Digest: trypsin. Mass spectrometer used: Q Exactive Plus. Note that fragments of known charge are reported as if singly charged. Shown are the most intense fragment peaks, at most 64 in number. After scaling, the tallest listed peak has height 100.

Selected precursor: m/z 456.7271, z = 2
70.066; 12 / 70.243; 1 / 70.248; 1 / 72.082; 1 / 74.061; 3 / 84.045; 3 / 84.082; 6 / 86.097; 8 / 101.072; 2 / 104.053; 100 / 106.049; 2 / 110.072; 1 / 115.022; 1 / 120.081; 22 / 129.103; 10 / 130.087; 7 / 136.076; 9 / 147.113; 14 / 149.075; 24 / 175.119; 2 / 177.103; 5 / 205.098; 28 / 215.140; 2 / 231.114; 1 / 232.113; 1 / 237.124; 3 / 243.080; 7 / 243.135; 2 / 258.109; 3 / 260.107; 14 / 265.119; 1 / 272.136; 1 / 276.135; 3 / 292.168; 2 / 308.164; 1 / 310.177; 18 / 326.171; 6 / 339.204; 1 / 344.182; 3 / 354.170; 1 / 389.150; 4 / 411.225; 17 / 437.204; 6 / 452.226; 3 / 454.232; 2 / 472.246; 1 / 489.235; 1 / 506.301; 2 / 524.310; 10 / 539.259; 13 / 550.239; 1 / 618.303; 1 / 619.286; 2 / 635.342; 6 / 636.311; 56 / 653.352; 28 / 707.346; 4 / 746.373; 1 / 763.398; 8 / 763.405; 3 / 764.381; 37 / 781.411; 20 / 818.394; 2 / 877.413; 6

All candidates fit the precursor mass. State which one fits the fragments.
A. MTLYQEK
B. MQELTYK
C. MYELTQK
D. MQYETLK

Answer: B, MQELTYK. Looking at matched b and y ions, we get 2 for A, 8 for B, 2 for C and 4 for D.

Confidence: high
Annotation:
ion	m/z
imm M	104.053
y6-NH3	764.381
y5	653.352
y6	781.411
y2	310.177
y3	411.225
b2	260.107
y1	147.113
y1-H2O	129.103
y4	524.310
imm Y	136.076
y6-H2O	763.398
imm L/I	86.097
b2-NH3	243.080
y1-NH3	130.087
imm K-NH3	84.082
y5-H2O	635.342
int ELT-H2O	326.171
b3	389.150
imm T	74.061
int ELT	344.182
int QE	258.109
imm E-H2O	84.045
int TY-CO	237.124
int EL	243.135
int LT	215.140
imm Q	101.072
y2-H2O	292.168
y4-H2O	506.301
a2	232.113
int TY	265.119